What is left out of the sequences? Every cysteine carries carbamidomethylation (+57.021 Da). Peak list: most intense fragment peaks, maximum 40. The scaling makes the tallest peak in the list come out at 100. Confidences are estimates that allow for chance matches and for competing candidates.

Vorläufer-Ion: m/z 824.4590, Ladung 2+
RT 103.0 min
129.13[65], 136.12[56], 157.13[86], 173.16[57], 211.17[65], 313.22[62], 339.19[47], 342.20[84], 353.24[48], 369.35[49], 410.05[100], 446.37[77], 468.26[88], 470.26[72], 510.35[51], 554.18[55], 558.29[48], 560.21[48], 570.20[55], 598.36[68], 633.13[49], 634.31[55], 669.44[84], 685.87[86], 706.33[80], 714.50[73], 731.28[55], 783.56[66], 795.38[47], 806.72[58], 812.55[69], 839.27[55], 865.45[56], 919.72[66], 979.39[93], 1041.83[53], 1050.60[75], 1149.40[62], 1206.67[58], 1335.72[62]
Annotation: 136.12 imm. Y, 157.13 a(2), 313.22 b(3), 342.20 y(3), 470.26 y(4), 598.36 b(6), 669.44 b(7), 979.39 y(8), 1050.60 y(9), 1149.40 y(10), 1206.67 y(11), 1335.72 y(12)
Ranked matches: {"ALQEGVAFQYAKPLL": 0.99}
Modifications: none | Calculated mass: 1646.9032 Da | Mass error: +0.2 ppm | Share of listed intensity explained: 33% | Bonds covered: 7 of 14 | Measured neutral mass: 1646.903 Da | Residues whose order the peaks leave open: A1-Q3, F8-A11, P13-L15

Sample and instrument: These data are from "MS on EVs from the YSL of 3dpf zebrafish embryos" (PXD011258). The biological source of the sample is Danio rerio. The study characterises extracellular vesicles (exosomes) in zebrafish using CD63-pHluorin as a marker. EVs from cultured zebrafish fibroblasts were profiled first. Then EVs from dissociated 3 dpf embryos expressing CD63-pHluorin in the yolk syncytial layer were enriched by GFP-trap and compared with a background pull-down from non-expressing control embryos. Sample details: material: extracellular vesicles. The peptides come from proteins digested with trypsin. MS2 spectra: HCD, acquired on LTQ Orbitrap. MS2 resolution: low (0.5 m/z tolerance).